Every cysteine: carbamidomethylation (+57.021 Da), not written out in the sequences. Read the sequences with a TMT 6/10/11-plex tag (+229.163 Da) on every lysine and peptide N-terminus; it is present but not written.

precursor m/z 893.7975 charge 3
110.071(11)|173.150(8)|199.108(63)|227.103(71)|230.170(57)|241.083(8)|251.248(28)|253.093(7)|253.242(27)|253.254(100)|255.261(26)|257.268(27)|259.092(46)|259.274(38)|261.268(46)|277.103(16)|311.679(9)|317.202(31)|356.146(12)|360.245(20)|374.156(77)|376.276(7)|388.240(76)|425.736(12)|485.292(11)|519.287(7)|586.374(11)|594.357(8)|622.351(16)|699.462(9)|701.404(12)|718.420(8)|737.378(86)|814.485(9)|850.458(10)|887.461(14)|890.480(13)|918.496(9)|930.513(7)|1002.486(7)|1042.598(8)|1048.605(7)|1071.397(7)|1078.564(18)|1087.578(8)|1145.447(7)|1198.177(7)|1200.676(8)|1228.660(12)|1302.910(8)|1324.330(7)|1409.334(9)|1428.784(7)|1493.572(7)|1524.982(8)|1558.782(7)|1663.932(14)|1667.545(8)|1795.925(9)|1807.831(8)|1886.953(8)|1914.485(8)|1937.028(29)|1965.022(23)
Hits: {"SAPHDLIDKIN[+0.9840]DGELEVPEE": "good"}
Formula: C111[13C]8H189N25[15N]2O42; Calculated monoisotopic mass: 2678.3693 Da; Cleavages seen: 13 of 19; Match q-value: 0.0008; Protein's organism: Mytilus galloprovincialis; Order not fixed by the main ion series: I7-D8, I10-N11, D12-G13, L15-V17
Explained peaks: 277.103 [y2], 374.156 [y3], 317.202 [b1], 388.240 [b2], 485.292 [b3], 622.351 [b4], 311.679 [b4^2], 737.378 [b5], 850.458 [b6], 425.736 [b6^2], 1078.564 [b8], 718.420 [b9^2], 1663.932 [b11], 918.496 [b13^2], 1965.022 [b14], 259.092 [y2-H2O], 356.146 [y3-H2O], 360.245 [a2], 594.357 [a4], 1937.028 [a14], 586.374 [internal IDK], 699.462 [internal LIDK], 701.404 [internal DKIN[+0.9840]], 110.071 [H immonium], 230.170 [whole tag]

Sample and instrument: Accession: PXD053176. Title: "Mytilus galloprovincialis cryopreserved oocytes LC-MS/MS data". Organism: Mytilus galloprovincialis. The sample: material: oocytes; multiplexed conditions: seawater control, DMSO 1.5 M, ethylene glycol 1.5 M, each cryoprotectant with flash freezing or monitored slow freezing; fraction: 3. Proteins were digested with trypsin. Instrument of acquisition: LTQ Orbitrap Elite.